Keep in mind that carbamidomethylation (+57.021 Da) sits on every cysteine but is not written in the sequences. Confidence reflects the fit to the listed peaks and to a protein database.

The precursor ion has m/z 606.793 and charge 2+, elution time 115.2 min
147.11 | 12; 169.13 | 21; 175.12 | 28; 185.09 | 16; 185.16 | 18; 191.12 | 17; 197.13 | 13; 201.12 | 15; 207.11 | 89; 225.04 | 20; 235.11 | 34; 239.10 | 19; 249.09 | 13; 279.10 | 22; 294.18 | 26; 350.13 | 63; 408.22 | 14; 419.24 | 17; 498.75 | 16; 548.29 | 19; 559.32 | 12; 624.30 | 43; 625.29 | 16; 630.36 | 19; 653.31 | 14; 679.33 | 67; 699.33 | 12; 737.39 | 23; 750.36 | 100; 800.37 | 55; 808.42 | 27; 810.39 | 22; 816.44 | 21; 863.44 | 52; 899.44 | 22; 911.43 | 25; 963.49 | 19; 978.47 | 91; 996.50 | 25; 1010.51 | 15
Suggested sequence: AYDLAMEMIR (confidence 99%)
Modifications: none
Molecular formula: C52H85N13O16S2
Theoretical neutral mass: 1211.5679 Da
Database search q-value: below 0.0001
Protein: Serine esterase (B9G79_03320, A0A1Z3N5J1)
Protein positions: 100-109
Protein's organism: Bdellovibrio bacteriovorus
Residues whose order the peaks leave open: A1-Y2, M8-I9
Assignments:
y1	175.12
y3	419.24
y4	548.29
y5	679.33
y6	750.36
y7	863.44
y8	978.47
b2	235.11
b3	350.13
a2	207.11
internal YD	279.10

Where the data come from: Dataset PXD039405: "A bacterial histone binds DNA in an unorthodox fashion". Experimental condition: organism: Bdellovibrio bacteriovorus; material: cells; extract: whole cell extract; method: Q Exactive, HCD, 120 min gradient. For digestion, trypsin was used. Ion dissociation was performed by HCD.